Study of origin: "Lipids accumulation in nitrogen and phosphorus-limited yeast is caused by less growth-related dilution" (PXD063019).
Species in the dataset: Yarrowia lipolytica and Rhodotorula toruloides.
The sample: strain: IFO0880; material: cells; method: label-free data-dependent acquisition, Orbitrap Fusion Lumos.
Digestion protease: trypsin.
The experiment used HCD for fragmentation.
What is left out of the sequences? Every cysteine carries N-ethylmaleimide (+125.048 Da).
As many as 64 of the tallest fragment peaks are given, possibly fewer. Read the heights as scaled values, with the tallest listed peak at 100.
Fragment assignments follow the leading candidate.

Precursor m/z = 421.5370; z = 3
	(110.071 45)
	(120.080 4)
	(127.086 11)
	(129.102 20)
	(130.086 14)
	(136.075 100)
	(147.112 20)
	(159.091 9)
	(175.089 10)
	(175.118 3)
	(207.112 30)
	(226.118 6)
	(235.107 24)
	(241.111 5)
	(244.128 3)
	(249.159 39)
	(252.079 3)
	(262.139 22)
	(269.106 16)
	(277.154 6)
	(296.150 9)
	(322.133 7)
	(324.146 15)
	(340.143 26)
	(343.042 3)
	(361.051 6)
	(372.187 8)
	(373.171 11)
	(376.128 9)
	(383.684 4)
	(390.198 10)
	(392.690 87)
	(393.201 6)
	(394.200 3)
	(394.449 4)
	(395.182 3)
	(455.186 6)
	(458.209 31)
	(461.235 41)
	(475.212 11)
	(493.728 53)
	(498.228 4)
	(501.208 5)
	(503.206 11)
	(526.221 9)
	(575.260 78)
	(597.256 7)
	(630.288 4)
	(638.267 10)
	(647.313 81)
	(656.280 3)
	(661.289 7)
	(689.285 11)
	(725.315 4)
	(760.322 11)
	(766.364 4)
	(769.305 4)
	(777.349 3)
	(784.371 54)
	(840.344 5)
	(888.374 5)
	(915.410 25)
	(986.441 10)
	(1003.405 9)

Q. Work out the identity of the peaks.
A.
mz,ion
136.075,imm(Y)
392.690,y6++
647.313,y5
575.260,y9++
784.371,y6
493.728,y8++
110.071,imm(H)
461.235,y4
249.159,a2
458.209,y7++
207.112,int. YA-CO
340.143,int. AMH
915.410,y7
235.107,int. YA
262.139,y2
147.112,y1
129.102,y1-H2O
269.106,int. MH
324.146,int. HW
130.086,y1-NH3
503.206,int. YAMH
373.171,y3-NH3
986.441,y8
390.198,y3
526.221,int. AMHW
296.150,int. HW-CO
159.091,imm(W)
372.187,y3-H2O
277.154,b2
455.186,int. MHW
501.208,int. WAQD
241.111,int. MH-CO
630.288,y5-NH3
766.364,y6-H2O
383.684,y6-H2O++
395.182,int. HWA
244.128,y2-H2O

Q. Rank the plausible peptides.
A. IYAMHWAQDK - 0.99

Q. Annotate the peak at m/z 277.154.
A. Peak at m/z 277.154, assigned b2: the first 2 residues (IY), charge 1+.

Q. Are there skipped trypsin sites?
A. The peptide contains none.

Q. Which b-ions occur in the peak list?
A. b2.

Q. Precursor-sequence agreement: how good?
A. With a calculated m/z of 421.5377, the error comes to -1.7 ppm.